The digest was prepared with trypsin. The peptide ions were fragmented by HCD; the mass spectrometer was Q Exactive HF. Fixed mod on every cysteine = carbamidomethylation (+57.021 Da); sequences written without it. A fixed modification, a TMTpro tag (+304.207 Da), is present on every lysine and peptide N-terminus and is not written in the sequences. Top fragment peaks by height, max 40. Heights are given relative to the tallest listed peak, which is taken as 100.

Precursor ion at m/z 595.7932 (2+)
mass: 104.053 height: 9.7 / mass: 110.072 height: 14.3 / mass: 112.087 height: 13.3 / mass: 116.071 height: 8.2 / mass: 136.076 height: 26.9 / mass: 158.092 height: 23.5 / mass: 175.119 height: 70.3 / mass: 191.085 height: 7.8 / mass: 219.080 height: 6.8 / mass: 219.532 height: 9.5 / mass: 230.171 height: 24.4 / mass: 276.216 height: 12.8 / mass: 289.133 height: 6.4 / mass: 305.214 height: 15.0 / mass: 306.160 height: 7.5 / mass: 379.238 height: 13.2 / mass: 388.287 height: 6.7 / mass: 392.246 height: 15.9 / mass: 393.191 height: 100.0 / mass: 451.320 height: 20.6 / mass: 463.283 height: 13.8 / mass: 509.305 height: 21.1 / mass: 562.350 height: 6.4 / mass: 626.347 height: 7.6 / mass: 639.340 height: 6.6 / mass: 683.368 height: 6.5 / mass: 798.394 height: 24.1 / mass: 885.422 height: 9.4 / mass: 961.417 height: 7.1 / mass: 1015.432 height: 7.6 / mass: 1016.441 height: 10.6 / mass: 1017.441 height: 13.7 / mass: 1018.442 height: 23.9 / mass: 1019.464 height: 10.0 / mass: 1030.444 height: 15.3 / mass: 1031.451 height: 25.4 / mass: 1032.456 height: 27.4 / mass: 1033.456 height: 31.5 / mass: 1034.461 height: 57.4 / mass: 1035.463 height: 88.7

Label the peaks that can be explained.
175.119 -> y1, 306.160 -> y2, 393.191 -> y3, 392.246 -> b1, 463.283 -> b2, 626.347 -> b3, 683.368 -> b4, 798.394 -> b5, 885.422 -> b6, 158.092 -> y1-NH3, 289.133 -> y2-NH3, 104.053 -> imm(M), 112.087 -> imm(R-NH3), 136.076 -> imm(Y), 305.214 -> tag ion

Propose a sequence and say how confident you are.
SAYGDSMR
Match confidence: confident, 99%